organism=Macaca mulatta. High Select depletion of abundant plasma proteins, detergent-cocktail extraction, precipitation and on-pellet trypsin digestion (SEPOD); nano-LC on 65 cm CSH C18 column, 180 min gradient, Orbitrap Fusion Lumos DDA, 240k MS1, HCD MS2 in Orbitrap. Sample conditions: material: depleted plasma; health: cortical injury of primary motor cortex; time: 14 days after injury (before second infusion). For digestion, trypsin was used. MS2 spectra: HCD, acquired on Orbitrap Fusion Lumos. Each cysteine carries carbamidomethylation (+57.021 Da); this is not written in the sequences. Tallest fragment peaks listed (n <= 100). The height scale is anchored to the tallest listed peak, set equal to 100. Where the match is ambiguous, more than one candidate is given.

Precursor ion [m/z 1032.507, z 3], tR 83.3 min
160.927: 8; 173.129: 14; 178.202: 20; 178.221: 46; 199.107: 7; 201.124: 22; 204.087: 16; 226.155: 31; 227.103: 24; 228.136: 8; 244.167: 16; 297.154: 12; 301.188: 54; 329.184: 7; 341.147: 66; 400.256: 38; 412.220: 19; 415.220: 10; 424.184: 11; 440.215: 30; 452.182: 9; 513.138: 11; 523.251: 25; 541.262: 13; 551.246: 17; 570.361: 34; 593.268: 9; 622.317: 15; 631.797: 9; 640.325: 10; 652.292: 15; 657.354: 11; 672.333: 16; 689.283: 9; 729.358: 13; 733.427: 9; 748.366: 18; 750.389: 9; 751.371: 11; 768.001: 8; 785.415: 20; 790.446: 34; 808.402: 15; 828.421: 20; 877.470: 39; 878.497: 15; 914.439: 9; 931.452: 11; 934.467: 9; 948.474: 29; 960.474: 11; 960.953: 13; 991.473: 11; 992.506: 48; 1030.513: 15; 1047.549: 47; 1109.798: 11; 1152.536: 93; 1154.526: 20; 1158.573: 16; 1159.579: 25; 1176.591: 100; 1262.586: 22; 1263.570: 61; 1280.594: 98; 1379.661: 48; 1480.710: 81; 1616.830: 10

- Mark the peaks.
    244.17 y2
  301.19 y3
  400.26 y4
  570.36 y6
  733.43 y7
  790.45 y8
  877.47 y9
  992.51 y10
  1152.54 y11
  1280.59 y12
  1379.66 y13
  1480.71 y14
  201.12 b2
  415.22 b4
  657.35 b6
  329.18 b6 2+
  785.42 b7
  948.47 b8
  1047.55 b9
  1176.59 b10
  808.40 b14 2+
  1263.57 b22 2+
  226.16 y2-H2O
  1262.59 y12-H2O
  631.80 y12-H2O 2+
  640.33 b6-NH3
  931.45 b8-NH3
  1030.51 b9-NH3
  1158.57 b10-H2O
  173.13 a2
  199.11 int EP-CO
  227.10 int EP
  228.14 int VQ
  341.15 int PEN
  440.22 int PENV
  541.26 int PENVT

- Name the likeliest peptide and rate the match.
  {"LSVDKNQYVEPENVTVQCDSGYGIVGPK": "very strong, 99%"}

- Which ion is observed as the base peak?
  The peak at m/z 1176.591 is b10: the first 10 residues (LSVDKNQYVE), charge 1+.

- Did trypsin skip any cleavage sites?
  1; cleavage was missed after K5.

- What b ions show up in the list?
  b2, b4, b6, b7, b8, b9, b10, b14 and b22.

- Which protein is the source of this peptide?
  C4b-binding protein alpha chain (EGK_01711, G7MEQ0), residues 567 to 594; it is shared, with other genes numbering 1.